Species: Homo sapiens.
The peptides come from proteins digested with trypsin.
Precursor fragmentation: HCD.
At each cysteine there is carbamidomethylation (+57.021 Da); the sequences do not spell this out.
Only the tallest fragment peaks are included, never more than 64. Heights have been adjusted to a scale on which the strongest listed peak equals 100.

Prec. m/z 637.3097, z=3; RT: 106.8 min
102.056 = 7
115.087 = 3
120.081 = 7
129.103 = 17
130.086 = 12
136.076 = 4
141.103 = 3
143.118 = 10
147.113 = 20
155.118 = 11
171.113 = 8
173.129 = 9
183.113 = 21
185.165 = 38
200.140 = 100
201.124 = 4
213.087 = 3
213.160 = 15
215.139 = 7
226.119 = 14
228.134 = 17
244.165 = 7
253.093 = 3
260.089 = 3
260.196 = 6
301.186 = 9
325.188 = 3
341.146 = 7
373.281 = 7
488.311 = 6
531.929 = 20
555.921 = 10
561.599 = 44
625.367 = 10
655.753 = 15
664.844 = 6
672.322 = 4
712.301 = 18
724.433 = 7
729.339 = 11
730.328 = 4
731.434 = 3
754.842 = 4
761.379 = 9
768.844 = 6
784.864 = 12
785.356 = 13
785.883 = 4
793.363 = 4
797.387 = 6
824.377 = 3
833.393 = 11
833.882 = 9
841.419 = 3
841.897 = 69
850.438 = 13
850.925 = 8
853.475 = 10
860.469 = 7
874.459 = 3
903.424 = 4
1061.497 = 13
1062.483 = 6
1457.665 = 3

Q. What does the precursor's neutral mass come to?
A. By the relation M = (m/z − 1.00728) × 3, M is 1908.907 Da.

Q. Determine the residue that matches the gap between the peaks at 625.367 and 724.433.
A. The residue matching the gap of 99.066 is valine (V), residue mass 99.068.

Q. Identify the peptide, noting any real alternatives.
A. NLPQDSNCQEVHDLLK (confidence 99%)

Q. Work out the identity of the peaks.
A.
ion	m/z
E immonium	102.056
y1-18	129.103
y1-17	130.086
y1	147.113
a2	200.140
PQ internal	226.119
b2	228.134
HD internal	253.093
y2	260.196
b3	325.188
PQD internal	341.146
y3	373.281
y4	488.311
y14^3+	561.599
y5	625.367
y6	724.433
y12^2+	729.339
y13-17^2+	784.864
y13^2+	793.363
y14-17^2+	833.393
y14^2+	841.897
y7	853.475
y12	1457.665